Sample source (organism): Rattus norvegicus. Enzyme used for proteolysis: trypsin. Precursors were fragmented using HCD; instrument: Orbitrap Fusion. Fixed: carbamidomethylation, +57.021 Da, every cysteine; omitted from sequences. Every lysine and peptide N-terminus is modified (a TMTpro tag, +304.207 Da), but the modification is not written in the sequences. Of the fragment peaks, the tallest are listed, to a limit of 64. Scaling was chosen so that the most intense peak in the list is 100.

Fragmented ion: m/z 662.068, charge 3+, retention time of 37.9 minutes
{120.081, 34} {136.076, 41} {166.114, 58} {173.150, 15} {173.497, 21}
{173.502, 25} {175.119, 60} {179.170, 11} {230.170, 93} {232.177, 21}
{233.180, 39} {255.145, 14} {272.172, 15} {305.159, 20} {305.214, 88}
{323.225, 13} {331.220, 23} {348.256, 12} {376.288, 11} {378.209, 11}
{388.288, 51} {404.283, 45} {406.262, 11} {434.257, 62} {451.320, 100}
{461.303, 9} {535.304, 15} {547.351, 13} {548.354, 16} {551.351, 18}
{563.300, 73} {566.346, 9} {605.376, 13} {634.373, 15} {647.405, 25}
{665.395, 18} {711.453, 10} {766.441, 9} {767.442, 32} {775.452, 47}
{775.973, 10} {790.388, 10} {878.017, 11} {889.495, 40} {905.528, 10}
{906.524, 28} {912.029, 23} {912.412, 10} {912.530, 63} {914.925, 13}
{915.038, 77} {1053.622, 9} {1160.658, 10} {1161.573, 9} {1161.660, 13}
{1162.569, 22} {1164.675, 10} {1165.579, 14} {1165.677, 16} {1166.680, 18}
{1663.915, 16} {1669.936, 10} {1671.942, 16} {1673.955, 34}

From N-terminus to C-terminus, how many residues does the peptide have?
It has 9 residues.

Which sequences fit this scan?
1. EEVINKPDK [0.99]

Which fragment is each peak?
305.214 = intact tag | 406.262 = a1 | 434.257 = b1 | 451.320 = y1 | 535.304 = a2 | 548.354 = y4^2+ | 563.300 = b2 | 566.346 = y2 | 605.376 = y5^2+ | 634.373 = a3 | 711.453 = y7^2+ | 767.442 = b8^2+ | 775.452 = b4 | 775.973 = y8^2+ | 889.495 = b5

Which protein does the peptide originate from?
Telomerase-binding protein EST1A (Smg6, A6HGP2), residues 242 to 250.

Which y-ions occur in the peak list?
y1, y2, y4, y5, y7 and y8.

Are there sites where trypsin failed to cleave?
Missed cleavages: none.